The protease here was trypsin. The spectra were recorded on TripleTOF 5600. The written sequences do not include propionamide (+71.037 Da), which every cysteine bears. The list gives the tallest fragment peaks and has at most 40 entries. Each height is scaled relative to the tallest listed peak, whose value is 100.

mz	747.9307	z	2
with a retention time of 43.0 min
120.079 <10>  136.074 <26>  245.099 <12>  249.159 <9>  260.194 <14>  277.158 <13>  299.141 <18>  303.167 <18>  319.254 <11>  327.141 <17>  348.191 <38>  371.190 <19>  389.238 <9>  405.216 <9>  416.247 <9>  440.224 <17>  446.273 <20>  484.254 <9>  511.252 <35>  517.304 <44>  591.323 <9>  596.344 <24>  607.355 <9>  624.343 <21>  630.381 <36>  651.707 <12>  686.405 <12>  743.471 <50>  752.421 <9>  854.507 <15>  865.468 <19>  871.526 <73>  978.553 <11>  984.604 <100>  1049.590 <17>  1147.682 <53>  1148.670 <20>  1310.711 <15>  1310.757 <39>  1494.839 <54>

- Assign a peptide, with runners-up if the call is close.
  {"ALYYLQILAGELK": 0.99}

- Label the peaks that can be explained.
  984.604 y9; 871.526 y8; 1147.682 y10; 743.471 y7; 517.304 y5; 1310.757 y11; 348.191 b3; 630.381 y6; 511.252 b4; 136.074 imm Y; 596.344 a5; 624.343 b5; 371.190 internal LAGE; 865.468 b7; 1049.590 b9; 854.507 y8-NH3; 260.194 y2; 978.553 b8; 389.238 y3; 405.216 internal YLQ

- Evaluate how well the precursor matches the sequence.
  The mass error is -1.7 ppm, as the calculated m/z is 747.9320.